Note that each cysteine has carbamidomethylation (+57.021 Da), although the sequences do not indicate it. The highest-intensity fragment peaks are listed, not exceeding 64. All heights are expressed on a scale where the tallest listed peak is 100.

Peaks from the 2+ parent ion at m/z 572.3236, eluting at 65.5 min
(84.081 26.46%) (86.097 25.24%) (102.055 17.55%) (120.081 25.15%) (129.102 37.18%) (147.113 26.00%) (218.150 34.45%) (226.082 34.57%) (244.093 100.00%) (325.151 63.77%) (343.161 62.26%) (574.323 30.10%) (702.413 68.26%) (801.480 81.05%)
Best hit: ENVVKDLQAK - 0.99
Chemical formula: C49H86N14O17
Theoretical neutral mass: 1142.6295 Da
Matched intensity: 96%
Cleavages seen: 6 of 9
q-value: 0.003
Source protein: 50S ribosomal protein L28 (rpmB, A0ACD4B566)
Location: 65-74
Neutral mass: 1142.633 Da
Order not shown by the fragments: E1-N2, D6-Q8
Fragment assignments:
(84.081 26.46%)[Imm-K-17] (86.097 25.24%)[Imm-L/I] (102.055 17.55%)[a1] (120.081 25.15%)[none] (129.102 37.18%)[y1-18] (147.113 26.00%)[y1] (218.150 34.45%)[y2] (226.082 34.57%)[b2-18] (244.093 100.00%)[b2] (325.151 63.77%)[b3-18] (343.161 62.26%)[b3] (574.323 30.10%)[y5] (702.413 68.26%)[y6] (801.480 81.05%)[y7]

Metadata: The biological source of the sample is Microbacterium sp. Recorded for this sample: strain: Viu2A. Proteolysis was carried out with trypsin. The measurements were made on Q Exactive HF.